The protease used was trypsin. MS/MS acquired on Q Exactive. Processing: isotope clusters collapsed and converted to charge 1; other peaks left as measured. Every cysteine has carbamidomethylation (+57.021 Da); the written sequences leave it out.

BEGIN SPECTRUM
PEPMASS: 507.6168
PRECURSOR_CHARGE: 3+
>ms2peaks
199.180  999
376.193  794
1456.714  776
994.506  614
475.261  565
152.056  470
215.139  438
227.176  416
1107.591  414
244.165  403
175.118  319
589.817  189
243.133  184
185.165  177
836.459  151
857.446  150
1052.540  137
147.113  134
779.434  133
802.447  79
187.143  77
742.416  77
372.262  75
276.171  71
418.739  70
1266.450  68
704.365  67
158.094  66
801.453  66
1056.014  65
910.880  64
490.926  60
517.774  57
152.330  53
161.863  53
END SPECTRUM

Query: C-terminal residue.
K = lysine.

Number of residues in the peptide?
Length: 13 residues.

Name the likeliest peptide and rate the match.
1) ILLETDGPYFKPK - 0.99

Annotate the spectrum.
| m/z | ion |
|---|---|
| 147.113 | y1 |
| 199.180 | a2 |
| 227.176 | b2 |
| 244.165 | y2 |
| 372.262 | y3 |
| 418.739 | y7 2+ |
| 517.774 | y9-H2O 2+ |
| 779.434 | y6 |
| 836.459 | y7 |
| 1052.540 | y9 |